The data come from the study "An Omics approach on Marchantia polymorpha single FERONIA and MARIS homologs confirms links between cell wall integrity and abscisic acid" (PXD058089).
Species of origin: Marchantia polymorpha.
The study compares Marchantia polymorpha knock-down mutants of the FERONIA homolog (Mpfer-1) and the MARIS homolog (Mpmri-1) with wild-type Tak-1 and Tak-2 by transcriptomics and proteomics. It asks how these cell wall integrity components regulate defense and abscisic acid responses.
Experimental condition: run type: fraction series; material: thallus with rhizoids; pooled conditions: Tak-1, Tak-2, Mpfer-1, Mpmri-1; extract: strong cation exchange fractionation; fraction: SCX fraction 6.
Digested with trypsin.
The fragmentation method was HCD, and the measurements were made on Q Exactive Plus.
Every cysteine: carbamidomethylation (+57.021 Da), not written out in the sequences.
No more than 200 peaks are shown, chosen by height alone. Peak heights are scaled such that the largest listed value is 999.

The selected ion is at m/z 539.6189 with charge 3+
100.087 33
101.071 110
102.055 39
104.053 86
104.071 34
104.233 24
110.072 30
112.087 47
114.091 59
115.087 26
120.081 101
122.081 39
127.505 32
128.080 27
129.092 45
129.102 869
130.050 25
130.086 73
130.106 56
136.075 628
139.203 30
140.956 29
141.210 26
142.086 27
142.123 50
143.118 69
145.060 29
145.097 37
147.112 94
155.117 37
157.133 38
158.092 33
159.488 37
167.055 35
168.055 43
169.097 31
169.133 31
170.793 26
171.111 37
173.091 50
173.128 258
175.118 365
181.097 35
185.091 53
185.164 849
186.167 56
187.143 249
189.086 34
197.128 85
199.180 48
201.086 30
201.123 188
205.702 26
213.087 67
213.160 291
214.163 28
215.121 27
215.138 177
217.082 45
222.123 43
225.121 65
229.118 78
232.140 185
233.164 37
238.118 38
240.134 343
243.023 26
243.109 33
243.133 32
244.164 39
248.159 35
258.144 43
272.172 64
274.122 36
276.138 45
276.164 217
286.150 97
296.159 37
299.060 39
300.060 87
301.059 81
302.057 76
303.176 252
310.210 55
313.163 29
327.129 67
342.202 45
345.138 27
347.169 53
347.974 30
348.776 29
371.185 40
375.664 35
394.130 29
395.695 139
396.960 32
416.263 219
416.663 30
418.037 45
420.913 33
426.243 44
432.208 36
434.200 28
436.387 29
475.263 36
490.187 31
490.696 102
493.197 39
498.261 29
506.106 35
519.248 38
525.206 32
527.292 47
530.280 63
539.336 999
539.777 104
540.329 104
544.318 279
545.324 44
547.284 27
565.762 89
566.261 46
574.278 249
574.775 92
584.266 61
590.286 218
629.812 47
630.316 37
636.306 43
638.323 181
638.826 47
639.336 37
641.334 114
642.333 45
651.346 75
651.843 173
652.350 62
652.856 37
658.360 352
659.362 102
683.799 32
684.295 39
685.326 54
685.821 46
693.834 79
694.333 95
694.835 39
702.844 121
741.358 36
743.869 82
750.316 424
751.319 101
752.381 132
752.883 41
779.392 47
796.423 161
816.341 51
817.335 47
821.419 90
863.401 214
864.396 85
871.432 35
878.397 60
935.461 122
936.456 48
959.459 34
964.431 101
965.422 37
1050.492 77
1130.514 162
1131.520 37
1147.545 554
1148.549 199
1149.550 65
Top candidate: IVEKPDNYNQIQR
Estimated probability: 0.99
Formula: C70H113N21O23; Calculated mass: 1615.8318 Da; Share of listed intensity explained: 47%; Protein's organism: Marchantia polymorpha; Residues the ladder does not order: none
Peak assignments:
185.164: a2
136.075: imm Y
1147.545: y9
175.118: y1
658.360: y5
240.134: int EK-18
213.160: b2
544.318: y4
303.176: y2
574.278: y9(2+)
416.263: y3
1148.549: y9 isotope
201.123: int VE-28
638.323: y10(2+)
1130.514: y9-17
796.423: b7
752.381: y12(2+)
935.461: y7
702.844: y11(2+)
641.334: y5-17
101.071: imm Q
659.362: y5 isotope
286.150: y2-17
694.333: y11-17(2+)
574.775: y9(2+) isotope
821.419: y6
565.762: y9-17(2+)
743.869: y12-17(2+)
693.834: y11-18(2+)
229.118: int VE
1050.492: y8
327.129: int PDN
213.087: int PD
1149.550: y9 2nd isotope
186.167: a2 isotope
185.091: int PD-28
936.456: y7 isotope
629.812: y10-17(2+)
779.392: b7-17
638.826: y10(2+) isotope
527.292: y4-17
112.087: imm R-17
566.261: y9-17(2+) isotope
342.202: b3
642.333: y5-17 isotope
545.324: y4 isotope
258.144: int EK
752.883: y12(2+) isotope
694.835: y11-17(2+) isotope
102.055: imm E
1131.520: y9-17 isotope
630.316: y10-17(2+) isotope
158.092: y1-17
243.109: int NQ
214.163: b2 isotope